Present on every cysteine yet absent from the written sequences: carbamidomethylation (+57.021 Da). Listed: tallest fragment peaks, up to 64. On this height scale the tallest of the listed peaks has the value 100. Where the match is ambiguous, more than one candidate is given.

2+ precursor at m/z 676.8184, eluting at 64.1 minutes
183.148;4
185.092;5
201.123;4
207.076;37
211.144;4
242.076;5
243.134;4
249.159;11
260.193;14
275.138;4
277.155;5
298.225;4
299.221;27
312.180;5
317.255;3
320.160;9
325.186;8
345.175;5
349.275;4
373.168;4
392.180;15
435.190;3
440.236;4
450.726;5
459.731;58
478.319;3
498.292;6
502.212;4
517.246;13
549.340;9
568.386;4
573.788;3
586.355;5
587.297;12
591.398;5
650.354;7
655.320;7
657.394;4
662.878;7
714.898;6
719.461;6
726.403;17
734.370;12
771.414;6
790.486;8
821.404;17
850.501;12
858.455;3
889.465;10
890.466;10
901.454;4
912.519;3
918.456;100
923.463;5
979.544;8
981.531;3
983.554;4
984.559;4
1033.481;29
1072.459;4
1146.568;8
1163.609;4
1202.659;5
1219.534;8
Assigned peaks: 312.180 y2 +HR; 440.236 y3 +Q; 734.370 y5 +FF; 821.404 y6 +S; 918.456 y7 +P; 459.731 y7(2+); 1033.481 y8 +D; 517.246 y8(2+); 1146.568 y9 +L; 573.788 y9(2+); 207.076 b1 +[+43.0058]-Y; 320.160 b2 +L; 435.190 b3 +D; 450.726 y7-18(2+); 185.092 internal-PS
Putative peptide: [+43.0058]-YLDPSFFQHR (almost certain, 99%)
Modified residues: carbamylation on the N-terminus
Intensity explained: 49%
Backbone bonds with an ion: 7 of 9
Protein: Transmembrane 9 superfamily member 3 (TM9SF3, Q9HD45)
Residues: 211-220
Taxon: Homo sapiens
Order not shown by the fragments: H9-R10

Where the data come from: Derived from Homo sapiens. Recorded for this sample: strain: BT-474; material: cultured breast cancer cells; extract: full proteome, hydrophilic strong anion exchange fractionation; fraction: 16. The protease used was trypsin. MS/MS fragmentation: HCD.